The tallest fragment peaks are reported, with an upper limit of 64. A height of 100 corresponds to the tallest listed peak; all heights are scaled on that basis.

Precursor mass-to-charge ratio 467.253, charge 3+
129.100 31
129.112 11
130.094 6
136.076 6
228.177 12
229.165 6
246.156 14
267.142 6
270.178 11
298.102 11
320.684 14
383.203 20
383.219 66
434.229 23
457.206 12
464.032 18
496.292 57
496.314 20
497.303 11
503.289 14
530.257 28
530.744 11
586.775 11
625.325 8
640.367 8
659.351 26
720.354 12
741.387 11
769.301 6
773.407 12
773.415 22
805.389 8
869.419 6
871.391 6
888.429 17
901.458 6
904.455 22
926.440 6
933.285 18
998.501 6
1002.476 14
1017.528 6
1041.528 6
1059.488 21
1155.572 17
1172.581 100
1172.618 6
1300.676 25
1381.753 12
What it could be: {"VKIGNDNYIHAR": "99%"}
Calculated mass: 1398.7368 Da; Matched intensity: 58%; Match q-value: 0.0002; Protein: Stefin-1 (D915_009335, A0A2H1BVZ9); Organism: Fasciola hepatica
Assigned peaks:
  129.11 imm(R)
  136.08 imm(Y)
  246.16 y2
  383.22 y3
  434.23 y11^3+
  496.29 y4
  530.26 y9^2+
  659.35 y5
  741.39 b7
  773.41 y6
  871.39 y7-17
  888.43 y7
  904.46 b8
  1002.48 y8
  1017.53 b9
  1059.49 y9
  1155.57 y10-17
  1172.58 y10
  1300.68 y11

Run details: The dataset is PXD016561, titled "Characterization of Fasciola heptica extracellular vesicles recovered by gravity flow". Derived from Fasciola hepatica. Extracellular vesicles from 5 h adult worm excretory-secretory culture, concentrated by gravity flow dialysis (1000 kDa) and 0.2 µm filtered; in-solution trypsin digestion, C18 stage tip, nanoLC-ESI-MS/MS on Orbitrap Fusion, Mascot/Scaffold search. Conditions of this sample: material: extracellular vesicles from excretory-secretory products; time: adult stage, 5 h culture; extract: gravity flow dialysis isolation. The proteins were cleaved with trypsin.